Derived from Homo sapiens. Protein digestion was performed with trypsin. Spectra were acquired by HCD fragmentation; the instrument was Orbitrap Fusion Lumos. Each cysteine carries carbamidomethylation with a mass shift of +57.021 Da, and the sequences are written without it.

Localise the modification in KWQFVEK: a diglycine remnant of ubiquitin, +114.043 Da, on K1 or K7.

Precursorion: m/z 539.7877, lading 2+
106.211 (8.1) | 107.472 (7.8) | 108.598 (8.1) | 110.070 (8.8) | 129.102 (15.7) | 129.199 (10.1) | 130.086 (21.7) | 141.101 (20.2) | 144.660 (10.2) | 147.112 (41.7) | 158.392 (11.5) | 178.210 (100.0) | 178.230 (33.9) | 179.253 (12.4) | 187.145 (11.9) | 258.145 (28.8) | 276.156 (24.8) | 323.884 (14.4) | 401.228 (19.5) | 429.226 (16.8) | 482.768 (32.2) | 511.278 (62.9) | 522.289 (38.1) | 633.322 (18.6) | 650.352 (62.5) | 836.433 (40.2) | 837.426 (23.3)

The fragment evidence, y1 at 147.112, y5 at 650.352 and y6 at 836.433, agrees with K1 but not with K7. K1 is the site: K[+114.0429]WQFVEK.

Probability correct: 0.99
Explained peaks: 147.112 y1 | 276.156 y2 | 522.289 y4 | 650.352 y5 | 836.433 y6 | 429.226 b2 | 129.102 y1-H2O | 130.086 y1-NH3 | 258.145 y2-H2O | 633.322 y5-NH3 | 401.228 a2